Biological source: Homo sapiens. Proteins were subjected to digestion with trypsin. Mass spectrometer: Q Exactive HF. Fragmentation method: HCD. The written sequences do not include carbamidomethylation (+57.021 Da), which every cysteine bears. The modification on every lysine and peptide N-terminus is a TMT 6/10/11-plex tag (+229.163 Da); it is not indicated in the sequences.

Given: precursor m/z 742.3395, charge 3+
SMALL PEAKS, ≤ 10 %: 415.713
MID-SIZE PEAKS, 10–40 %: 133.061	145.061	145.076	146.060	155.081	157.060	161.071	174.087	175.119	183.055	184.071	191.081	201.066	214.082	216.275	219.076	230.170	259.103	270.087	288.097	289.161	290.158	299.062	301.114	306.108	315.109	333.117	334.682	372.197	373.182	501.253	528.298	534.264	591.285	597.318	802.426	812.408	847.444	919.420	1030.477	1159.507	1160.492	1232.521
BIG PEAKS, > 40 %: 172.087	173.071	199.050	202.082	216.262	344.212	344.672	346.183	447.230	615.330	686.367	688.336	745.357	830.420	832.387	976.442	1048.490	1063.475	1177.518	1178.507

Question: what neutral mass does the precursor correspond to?
The calculation (m/z − 1.00728) × 3 returns 2223.997 Da.

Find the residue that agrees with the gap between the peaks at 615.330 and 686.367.
The two peaks differ by 71.037; this matches alanine (A), residue mass 71.037.

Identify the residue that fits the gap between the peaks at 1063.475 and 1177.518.
The gap equals 114.043 and corresponds to asparagine (N), which has a residue mass of 114.043.

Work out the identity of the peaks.
| m/z | ion |
|---|---|
| 175.119 | y1 +R |
| 289.161 | y2 +N |
| 346.183 | y3 +G |
| 447.230 | y4 +T |
| 534.264 | y5 +S |
| 591.285 | y6 +G |
| 688.336 | y7 +P |
| 344.672 | y7 2+ |
| 745.357 | y8 +G |
| 373.182 | y8 2+ |
| 832.387 | y9 +S |
| 919.420 | y10 +S |
| 976.442 | y11 +G |
| 1063.475 | y12 +S |
| 1177.518 | y13 +N |
| 344.212 | b1 +N |
| 528.298 | b3 +PS |
| 615.330 | b4 +S |
| 686.367 | b5 +A |
| 830.420 | b7 +GS |
| 1048.490 | b8 +W[+31.9898] |
| 1159.507 | y13-H2O |
| 1160.492 | y13-NH3 |
| 597.318 | b4-H2O |
| 812.408 | b7-H2O |
| 1030.477 | b8-H2O |
| 802.426 | a7 |
| 145.061 | int(GS) |
| 155.081 | int(GP) |
| 174.087 | int(NS-CO) |
| 184.071 | int(NS-H2O) |
| 202.082 | int(NS) |
| 259.103 | int(NSG) |
| 288.097 | int(SW[+31.9898]-H2O) |
| 306.108 | int(SW[+31.9898]) |
| 333.117 | int(W[+31.9898]N) |
| 230.170 | intact tag |

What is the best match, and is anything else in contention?
NPSSAGSW[+31.9898]NSGSSGPGSTGNR (confidence 90%)

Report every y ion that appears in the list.
y1, y2, y3, y4, y5, y6, y7, y8, y9, y10, y11, y12 and y13.

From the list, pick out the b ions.
b1, b3, b4, b5, b7 and b8.